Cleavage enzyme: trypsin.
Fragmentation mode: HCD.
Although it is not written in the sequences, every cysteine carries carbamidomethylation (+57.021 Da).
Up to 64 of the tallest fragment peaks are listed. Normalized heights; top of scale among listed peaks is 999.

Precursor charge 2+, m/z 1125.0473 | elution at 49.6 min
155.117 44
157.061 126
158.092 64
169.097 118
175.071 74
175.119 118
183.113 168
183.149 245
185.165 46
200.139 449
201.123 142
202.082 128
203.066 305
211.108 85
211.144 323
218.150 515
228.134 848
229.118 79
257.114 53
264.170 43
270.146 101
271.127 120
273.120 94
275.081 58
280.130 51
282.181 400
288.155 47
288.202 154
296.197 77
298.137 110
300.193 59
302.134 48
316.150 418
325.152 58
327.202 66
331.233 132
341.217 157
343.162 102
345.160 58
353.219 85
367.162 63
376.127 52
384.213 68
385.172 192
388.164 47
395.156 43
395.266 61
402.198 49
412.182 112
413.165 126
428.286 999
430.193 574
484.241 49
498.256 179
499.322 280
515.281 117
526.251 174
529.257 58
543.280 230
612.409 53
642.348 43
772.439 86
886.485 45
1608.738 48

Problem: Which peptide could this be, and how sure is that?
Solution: SDLNIVSNASCTTNCLAPLAK, 99%

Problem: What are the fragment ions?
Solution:
- y2, 218.15
- y3, 331.23
- y4, 428.29
- y5, 499.32
- y6, 612.41
- y7, 772.44
- y8, 886.49
- b2, 203.07
- b3, 316.15
- b4, 430.19
- b5, 543.28
- b6, 642.35
- y2-H2O, 200.14
- y2-NH3, 201.12
- b3-H2O, 298.14
- b4-H2O, 412.18
- b4-NH3, 413.17
- b5-NH3, 526.25
- a2, 175.07
- a3, 288.16
- a4, 402.20
- a5, 515.28
- internal AP, 169.10
- internal PL-CO, 183.15
- internal SN, 202.08
- internal PL, 211.14
- internal LN, 228.13
- internal DL, 229.12
- internal SNA, 273.12
- internal NC, 275.08
- internal LAP, 282.18
- internal IVS, 300.19
- internal NIV, 327.20
- internal LNI, 341.22
- internal DLN, 343.16
- internal CLA, 345.16
- internal APLA, 353.22
- internal TNC, 376.13
- internal NCL, 388.16
- internal LAPL, 395.27

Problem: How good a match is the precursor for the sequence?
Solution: Calculated m/z 1125.0487 implies an error of -1.2 ppm.

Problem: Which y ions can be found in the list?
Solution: y2, y3, y4, y5, y6, y7 and y8.